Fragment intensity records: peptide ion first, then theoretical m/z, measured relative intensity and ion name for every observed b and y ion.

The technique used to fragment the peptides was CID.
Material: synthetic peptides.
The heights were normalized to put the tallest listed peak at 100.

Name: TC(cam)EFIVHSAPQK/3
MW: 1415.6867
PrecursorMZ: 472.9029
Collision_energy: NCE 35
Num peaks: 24
147.11 1 y1
262.09 27 b2
334.18 15 y6^2+
372.22 9 y3
383.71 8 y7^2+
391.13 7 b3
440.26 9 y8^2+
443.26 5 y4
444.21 10 b7^2+
487.72 1 b8^2+
513.79 26 y9^2+
523.24 1 b9^2+
530.29 17 y5
538.20 2 b4
571.77 1 b10^2+
578.31 100 y10^2+
635.80 3 b11^2+
651.28 6 b5
658.33 48 y11^2+
667.35 13 y6
750.35 2 b6
766.42 8 y7
879.50 2 y8
1045.48 2 b9

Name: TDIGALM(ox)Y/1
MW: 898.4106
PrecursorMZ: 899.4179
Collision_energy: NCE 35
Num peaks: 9
329.12 7 y2
330.17 1 b3
442.20 17 y3
458.22 7 b5
513.24 3 y4
570.26 14 y5
571.31 33 b6
683.34 27 y6
718.34 100 b7

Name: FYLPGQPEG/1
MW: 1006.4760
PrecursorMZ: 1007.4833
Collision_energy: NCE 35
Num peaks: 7
302.13 4 y3
430.19 3 y4
584.27 100 y6
697.35 41 y7
706.36 90 b6
803.41 2 b7
932.45 8 b8

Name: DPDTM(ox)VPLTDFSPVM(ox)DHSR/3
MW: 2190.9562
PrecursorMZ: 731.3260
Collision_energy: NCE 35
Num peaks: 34
262.15 2 y2
328.11 6 b3
380.67 7 y6^2+
399.21 5 y3
429.16 21 b4
472.72 9 y8^2+
514.24 6 y4
546.25 14 y9^2+
576.20 10 b5
603.76 5 y10^2+
654.29 17 y11^2+
661.27 13 y5
675.27 37 b6
710.83 12 y12^2+
759.36 100 y13^2+
760.34 20 y6
772.32 2 b7
808.89 35 y14^2+
857.39 29 y7
882.41 32 y15^2+
885.40 5 b8
932.93 33 y16^2+
944.43 11 y8
965.91 4 b17^2+
986.45 4 b9
990.45 17 y17^2+
1009.43 3 b18^2+
1038.97 1 y18^2+
1091.49 3 y9
1101.48 10 b10
1206.52 2 y10
1248.55 4 b11
1307.57 2 y11
1335.58 3 b12

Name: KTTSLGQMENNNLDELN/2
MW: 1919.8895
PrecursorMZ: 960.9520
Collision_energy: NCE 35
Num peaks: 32
331.20 2 b3
375.19 3 y3
418.23 4 b4
424.22 1 b8^2+
488.74 1 b9^2+
490.21 5 y4
531.31 17 b5
588.34 7 b6
603.30 6 y5
659.81 2 b12^2+
716.39 30 b7
717.34 15 y6
773.86 14 b14^2+
831.38 11 y7
838.38 46 b15^2+
847.43 36 b8
894.93 100 b16^2+
945.43 21 y8
976.48 27 b9
1074.47 14 y9
1090.52 14 b10
1204.56 13 b11
1205.51 24 y10
1318.61 11 b12
1333.57 4 y11
1390.59 21 y12
1431.69 33 b13
1503.67 5 y13
1546.72 15 b14
1590.71 7 y14
1675.76 8 b15
1691.75 2 y15

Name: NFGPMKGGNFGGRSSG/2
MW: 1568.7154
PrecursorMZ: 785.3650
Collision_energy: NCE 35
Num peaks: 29
262.12 2 b2
319.14 2 b3
406.20 1 y4
452.21 1 b9^2+
463.23 3 y5
512.25 27 y11^2+
520.25 11 y6
547.23 3 b5
577.77 3 y12^2+
582.77 9 b12^2+
626.30 37 y13^2+
654.81 80 y14^2+
660.82 10 b13^2+
667.32 10 y7
675.33 6 b6
704.33 4 b14^2+
728.34 20 y15^2+
732.35 5 b7
747.85 4 b15^2+
789.37 2 b8
838.38 17 y9
895.40 100 y10
903.41 3 b9
1023.50 21 y11
1050.48 3 b10
1107.50 1 b11
1154.54 4 y12
1251.59 12 y13
1308.61 11 y14

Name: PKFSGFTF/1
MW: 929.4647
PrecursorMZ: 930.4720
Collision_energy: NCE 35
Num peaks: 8
373.22 11 b3
460.26 6 b4
517.28 12 b5
558.26 3 y5
664.35 79 b6
705.32 15 y6
765.39 100 b7
833.42 9 y7